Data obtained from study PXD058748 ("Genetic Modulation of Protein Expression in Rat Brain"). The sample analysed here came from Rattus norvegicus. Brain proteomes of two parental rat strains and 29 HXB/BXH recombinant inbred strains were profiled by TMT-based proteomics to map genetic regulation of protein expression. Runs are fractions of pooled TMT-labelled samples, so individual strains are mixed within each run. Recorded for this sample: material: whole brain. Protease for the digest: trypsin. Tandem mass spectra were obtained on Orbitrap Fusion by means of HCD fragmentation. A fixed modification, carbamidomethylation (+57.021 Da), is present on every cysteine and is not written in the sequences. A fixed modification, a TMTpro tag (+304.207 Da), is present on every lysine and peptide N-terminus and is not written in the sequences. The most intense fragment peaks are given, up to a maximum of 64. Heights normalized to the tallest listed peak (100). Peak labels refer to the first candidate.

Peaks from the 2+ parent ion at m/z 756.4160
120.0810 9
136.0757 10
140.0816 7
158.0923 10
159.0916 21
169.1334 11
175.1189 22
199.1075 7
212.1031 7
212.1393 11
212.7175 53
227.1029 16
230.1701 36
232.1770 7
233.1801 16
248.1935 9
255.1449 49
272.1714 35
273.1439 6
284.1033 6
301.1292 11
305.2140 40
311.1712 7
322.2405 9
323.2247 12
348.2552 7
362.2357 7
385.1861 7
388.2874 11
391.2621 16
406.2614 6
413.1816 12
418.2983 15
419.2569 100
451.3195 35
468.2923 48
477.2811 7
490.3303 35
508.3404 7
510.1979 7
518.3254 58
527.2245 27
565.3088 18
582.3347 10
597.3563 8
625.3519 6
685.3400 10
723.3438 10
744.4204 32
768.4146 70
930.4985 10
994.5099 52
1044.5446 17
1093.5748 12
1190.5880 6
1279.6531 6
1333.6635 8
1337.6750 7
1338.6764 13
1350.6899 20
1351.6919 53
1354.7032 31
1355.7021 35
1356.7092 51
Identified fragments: 175.1189 is y1 +R; 272.1714 is y2 +P; 468.2923 is y4 +PV; 582.3347 is y5 +N; 768.4146 is y6 +W; 994.5099 is y8 +PE; 1093.5748 is y9 +V; 419.2569 is b1 +N; 518.3254 is b2 +V; 744.4204 is b4 +PE; 930.4985 is b5 +W; 1044.5446 is b6 +N; 158.0923 is y1-NH3; 255.1449 is y2-NH3; 565.3088 is y5-NH3; 391.2621 is a1; 490.3303 is a2; 199.1075 is int(PE-CO); 212.1031 is int(NP); 227.1029 is int(PE); 301.1292 is int(WN); 311.1712 is int(NPV); 413.1816 is int(PEW); 527.2245 is int(PEWN); 723.3438 is int(PEWNPV); 159.0916 is W immonium; 305.2140 is cleaved tag
Possible identities: {"NVPEWNPVPR": "very strong"}
Mass error: -2.8 ppm; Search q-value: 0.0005; Observed mass: 1510.817 Da; Residues whose order the peaks leave open: P3-E4, P7-V8